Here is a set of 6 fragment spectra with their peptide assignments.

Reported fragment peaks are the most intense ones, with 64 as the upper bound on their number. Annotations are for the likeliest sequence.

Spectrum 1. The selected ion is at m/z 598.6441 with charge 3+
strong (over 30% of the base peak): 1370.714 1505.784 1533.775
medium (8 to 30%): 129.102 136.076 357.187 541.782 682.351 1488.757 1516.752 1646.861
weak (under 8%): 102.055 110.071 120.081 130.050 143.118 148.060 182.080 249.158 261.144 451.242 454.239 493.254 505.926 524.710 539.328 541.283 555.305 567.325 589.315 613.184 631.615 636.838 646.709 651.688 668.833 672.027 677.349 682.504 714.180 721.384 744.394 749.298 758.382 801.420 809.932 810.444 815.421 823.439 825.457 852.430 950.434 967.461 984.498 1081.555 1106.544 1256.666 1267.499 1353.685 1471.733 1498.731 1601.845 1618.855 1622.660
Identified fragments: 102.06 (immonium E), 120.08 (immonium F), 130.05 (y1-H2O+), 136.08 (immonium Y), 148.06 (y1+), 261.14 (y2+), 357.19 (b3+), 454.24 (b4+), 539.33 (a5+), 555.31 (b10++), 567.33 (b5+), 677.35 (b12-NH3++), 682.35 (b6+), 758.38 (b13-H2O++), 810.44 (b7+), 815.42 (b14-NH3++), 1256.67 (b11+), 1353.69 (b12-NH3+), 1370.71 (b12+), 1505.78 (a13+), 1516.75 (b13-NH3+), 1533.78 (b13+), 1618.86 (a14+), 1646.86 (b14+)
Plausible peptides:
1. REAPIDKKGNFNYIE	0.99
Explained intensity: 74% | Order not shown by the fragments: R1-A3, K8-N10

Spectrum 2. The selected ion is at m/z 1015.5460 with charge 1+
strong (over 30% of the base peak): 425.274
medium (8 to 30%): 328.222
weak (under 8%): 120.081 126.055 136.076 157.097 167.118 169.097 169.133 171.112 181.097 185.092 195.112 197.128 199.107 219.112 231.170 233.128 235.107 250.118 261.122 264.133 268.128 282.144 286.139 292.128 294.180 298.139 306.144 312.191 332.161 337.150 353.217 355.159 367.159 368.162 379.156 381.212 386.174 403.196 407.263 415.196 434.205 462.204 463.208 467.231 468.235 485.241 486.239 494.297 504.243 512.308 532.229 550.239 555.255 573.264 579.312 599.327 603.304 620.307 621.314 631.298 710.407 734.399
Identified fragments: 120.08 (immonium F), 157.10 (internal SP-CO), 167.12 (internal PP-CO), 169.13 (internal PV-CO), 171.11 (internal PT-CO), 181.10 (internal PT-H2O), 185.09 (internal SP), 195.11 (internal PP), 197.13 (internal PV), 199.11 (internal PT), 219.11 (b2+), 231.17 (y2+), 264.13 (internal SPP-H2O), 268.13 (internal SPT-H2O), 282.14 (internal SPP), 286.14 (internal SPT), 294.18 (internal PPV), 306.14 (b3+), 328.22 (y3+), 381.21 (internal SPPV), 403.20 (b4+), 407.26 (y4-H2O+), 425.27 (y4+), 494.30 (y5-H2O+), 504.24 (b5+), 512.31 (y5+), 573.26 (b6-H2O+), 579.31 (internal PTSPPV), 710.41 (y7+)
Plausible peptides:
1. FASPTSPPVL	0.99
Explained intensity: 73% | Order not shown by the fragments: F1-A2, V9-L10

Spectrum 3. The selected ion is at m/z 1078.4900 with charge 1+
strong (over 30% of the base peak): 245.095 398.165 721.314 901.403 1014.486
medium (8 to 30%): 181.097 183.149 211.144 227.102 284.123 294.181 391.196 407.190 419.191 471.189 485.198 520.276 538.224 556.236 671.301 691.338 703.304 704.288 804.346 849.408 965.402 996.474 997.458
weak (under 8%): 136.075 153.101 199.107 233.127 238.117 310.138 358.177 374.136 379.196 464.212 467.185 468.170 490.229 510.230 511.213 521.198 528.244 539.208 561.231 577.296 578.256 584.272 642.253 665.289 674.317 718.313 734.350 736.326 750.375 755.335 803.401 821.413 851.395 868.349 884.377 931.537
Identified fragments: 199.11 (a2+), 227.10 (b2+), 284.12 (b3+), 398.17 (b4+), 407.19 (internal SAFT), 467.19 (b5-H2O+), 468.17 (b5-NH3+), 485.20 (b5+), 538.22 (b6-H2O+), 539.21 (b6-NH3+), 556.24 (b6+), 703.30 (b7+), 804.35 (b8+)
Plausible peptides:
1. PEGNSAFTQQ	0.90
Explained intensity: 23% | Order not shown by the fragments: P1-E2

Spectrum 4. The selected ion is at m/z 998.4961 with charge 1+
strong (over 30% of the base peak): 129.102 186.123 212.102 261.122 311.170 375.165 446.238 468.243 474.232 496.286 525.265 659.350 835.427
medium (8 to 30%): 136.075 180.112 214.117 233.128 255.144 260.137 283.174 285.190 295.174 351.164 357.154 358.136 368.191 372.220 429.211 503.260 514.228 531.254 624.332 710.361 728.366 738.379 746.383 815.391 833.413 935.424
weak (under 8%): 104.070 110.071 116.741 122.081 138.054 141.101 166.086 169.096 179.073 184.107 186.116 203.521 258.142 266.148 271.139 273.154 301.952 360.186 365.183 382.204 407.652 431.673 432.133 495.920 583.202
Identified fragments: 136.08 (immonium Y), 166.09 (y1+), 184.11 (internal PN-CO), 186.12 (internal GK), 212.10 (internal PN), 214.12 (internal NV), 233.13 (a2+), 255.14 (internal GKS-H2O), 261.12 (b2+), 271.14 (internal NVG), 273.15 (internal GKS), 285.19 (internal VGK), 311.17 (internal PNV), 360.19 (internal GKSS), 368.19 (internal PNVG), 372.22 (internal VGKS), 375.17 (b3+), 446.24 (a4+), 468.24 (y4+), 474.23 (b4+), 496.29 (internal PNVGK), 503.26 (a5+), 514.23 (b5-NH3+), 525.27 (y5+), 531.25 (b5+), 624.33 (y6+), 659.35 (b6+), 728.37 (b7-H2O+), 738.38 (y7+), 746.38 (b7+), 833.41 (b8+), 835.43 (y8+)
Plausible peptides:
1. YPNVGKSSF	0.99
Explained intensity: 77% | Order not shown by the fragments: none

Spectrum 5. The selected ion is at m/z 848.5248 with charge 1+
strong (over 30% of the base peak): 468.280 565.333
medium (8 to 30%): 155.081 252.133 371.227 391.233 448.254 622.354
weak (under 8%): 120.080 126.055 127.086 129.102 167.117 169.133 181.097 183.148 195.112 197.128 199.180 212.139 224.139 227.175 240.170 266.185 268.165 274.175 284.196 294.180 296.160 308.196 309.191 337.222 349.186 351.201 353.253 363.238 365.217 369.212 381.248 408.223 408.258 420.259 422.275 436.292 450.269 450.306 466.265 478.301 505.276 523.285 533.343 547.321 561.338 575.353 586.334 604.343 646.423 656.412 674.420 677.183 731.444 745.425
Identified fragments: 127.09 (internal GP-CO), 155.08 (internal GP), 167.12 (internal PP-CO), 169.13 (internal PV-CO), 195.11 (internal PP), 197.13 (internal PV), 199.18 (a2+), 227.18 (b2+), 252.13 (internal GPP), 268.17 (internal LGP), 274.18 (y3+), 284.20 (b3+), 294.18 (internal PPV), 349.19 (internal GPPP), 351.20 (internal PPVG), 353.25 (a4+), 363.24 (b4-H2O+), 365.22 (internal LGPP), 371.23 (y4+), 381.25 (b4+), 391.23 (internal PPPV), 448.25 (internal PPPVG), 450.31 (a5+), 468.28 (y5+), 478.30 (b5+), 565.33 (y6+), 575.35 (b6+), 622.35 (y7+), 646.42 (a7+), 656.41 (b7-H2O+), 674.42 (b7+), 731.44 (b8+)
Plausible peptides:
1. LLGPPPVGV	0.99
Explained intensity: 81% | Order not shown by the fragments: none

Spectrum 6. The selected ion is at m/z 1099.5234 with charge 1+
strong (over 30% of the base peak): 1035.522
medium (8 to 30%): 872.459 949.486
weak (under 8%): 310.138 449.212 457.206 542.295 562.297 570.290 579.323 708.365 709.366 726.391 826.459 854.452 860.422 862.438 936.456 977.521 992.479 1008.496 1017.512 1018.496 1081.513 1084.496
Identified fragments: 310.14 (y2+), 457.21 (b4-CH4SO+), 562.30 (y4-NH3+), 570.29 (b5-CH4SO+), 579.32 (y4+), 708.37 (y5+), 726.39 (b6-CH4SO+), 854.45 (b7-CH4SO+), 1035.52 (precursor-CH4SO+), 1081.51 (precursor-H2O+)
Plausible peptides:
1. FPM[Oxidation]EIRQY	0.90
Explained intensity: 72% | Order not shown by the fragments: F1-M3, I5-R6, Q7-Y8

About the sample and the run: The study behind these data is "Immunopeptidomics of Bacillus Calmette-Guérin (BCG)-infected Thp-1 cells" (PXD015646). The study looks for mycobacterial peptides presented by HLA molecules on THP-1 macrophages infected with BCG, to find new tuberculosis vaccine antigens. HLA class I (W6/32) peptides were eluted from infected cells under several conditions (live or heat-killed BCG, with or without IFN-gamma plus anti-IL10, harvested at 1 or 7 days). Each sample was split into two HPLC fraction pools. Protease treatment was omitted before the peptides were measured. Measured on Orbitrap Fusion Lumos.